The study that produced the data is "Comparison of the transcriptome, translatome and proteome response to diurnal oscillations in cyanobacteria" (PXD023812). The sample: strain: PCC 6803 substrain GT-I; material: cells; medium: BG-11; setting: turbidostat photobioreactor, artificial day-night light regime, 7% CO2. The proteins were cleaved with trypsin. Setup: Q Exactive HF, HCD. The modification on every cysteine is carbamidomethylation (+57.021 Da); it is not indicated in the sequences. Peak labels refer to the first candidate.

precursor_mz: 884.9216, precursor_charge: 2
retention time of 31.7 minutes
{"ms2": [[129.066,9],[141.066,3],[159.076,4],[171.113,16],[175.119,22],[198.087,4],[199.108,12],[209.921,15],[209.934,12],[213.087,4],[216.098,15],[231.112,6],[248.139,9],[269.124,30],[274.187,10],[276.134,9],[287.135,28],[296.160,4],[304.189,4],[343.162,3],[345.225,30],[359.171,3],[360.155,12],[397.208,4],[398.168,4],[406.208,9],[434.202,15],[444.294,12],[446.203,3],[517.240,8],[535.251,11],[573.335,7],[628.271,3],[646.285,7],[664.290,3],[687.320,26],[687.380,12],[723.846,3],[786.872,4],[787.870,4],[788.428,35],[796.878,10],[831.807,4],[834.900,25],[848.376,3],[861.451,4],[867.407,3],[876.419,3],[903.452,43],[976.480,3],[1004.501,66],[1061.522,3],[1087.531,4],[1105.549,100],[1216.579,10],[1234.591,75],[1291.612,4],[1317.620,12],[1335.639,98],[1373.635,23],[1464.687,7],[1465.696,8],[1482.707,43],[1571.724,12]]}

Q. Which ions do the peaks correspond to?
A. 175.119 y1 +R | 274.187 y2 +V | 345.225 y3 +A | 444.294 y4 +V | 573.335 y5 +E | 687.380 y6 +N | 788.428 y7 +T | 903.452 y8 +D | 1004.501 y9 +T | 1105.549 y10 +T | 1234.591 y11 +E | 1335.639 y12 +T | 1482.707 y13 +F | 159.076 b2 +AS | 287.135 b3 +Q | 434.202 b4 +F | 535.251 b5 +T | 664.290 b6 +E | 1087.531 y10-H2O | 1216.579 y11-H2O | 1317.620 y12-H2O | 1464.687 y13-H2O | 796.878 y14-H2O^2 | 141.066 b2-H2O | 269.124 b3-H2O | 517.240 b5-H2O | 646.285 b6-H2O | 848.376 b8-H2O | 406.208 a4 | 171.113 int. VA | 198.087 int. SQ-H2O | 216.098 int. SQ | 248.139 int. QF-CO | 276.134 int. QF | 343.162 int. NEV | 1465.696 y13-H2O M+1

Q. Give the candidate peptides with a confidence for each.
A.
- ASQFTETTDTNEVAVR | 99%

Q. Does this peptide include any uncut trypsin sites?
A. No missed cleavages.